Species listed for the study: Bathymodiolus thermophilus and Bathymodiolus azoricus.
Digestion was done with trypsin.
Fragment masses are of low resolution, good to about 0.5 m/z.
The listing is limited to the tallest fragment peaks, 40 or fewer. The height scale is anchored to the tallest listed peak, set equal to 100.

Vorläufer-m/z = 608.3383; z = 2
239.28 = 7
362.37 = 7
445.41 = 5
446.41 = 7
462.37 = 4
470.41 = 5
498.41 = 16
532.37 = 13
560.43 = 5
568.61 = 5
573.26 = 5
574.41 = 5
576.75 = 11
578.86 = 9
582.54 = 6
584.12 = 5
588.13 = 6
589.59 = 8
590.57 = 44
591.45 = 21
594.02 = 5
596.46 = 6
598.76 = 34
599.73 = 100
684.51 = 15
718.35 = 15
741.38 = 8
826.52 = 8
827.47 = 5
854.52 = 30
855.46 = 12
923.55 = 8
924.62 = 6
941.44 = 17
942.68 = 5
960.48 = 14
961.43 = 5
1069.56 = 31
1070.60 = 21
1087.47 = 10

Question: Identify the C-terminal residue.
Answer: Lysine, i.e. K.

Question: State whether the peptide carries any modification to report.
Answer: No modifications to list.

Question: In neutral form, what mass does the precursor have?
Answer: That works out to 1214.662 Da: (m/z − 1.00728) × 2.

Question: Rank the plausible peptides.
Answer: VRLEGEGLSQK (0.99)

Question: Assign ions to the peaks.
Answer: 362.37 is y3; 532.37 is y5; 718.35 is y7; 960.48 is y9; 498.41 is b4; 684.51 is b6; 741.38 is b7; 854.52 is b8; 941.44 is b9; 1069.56 is b10; 239.28 is b2-NH3; 923.55 is b9-H2O; 470.41 is a4; 826.52 is a8; 599.73 is parent-H2O²⁺; 855.46 is b8+i; 961.43 is y9+i; 1070.60 is b10+i

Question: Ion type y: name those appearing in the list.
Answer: y3, y5, y7 and y9.

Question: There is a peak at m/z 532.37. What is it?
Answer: Peak at m/z 532.37, assigned y5: the last 5 residues (GLSQK), charge 1+.

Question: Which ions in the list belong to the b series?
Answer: b4, b6, b7, b8, b9 and b10.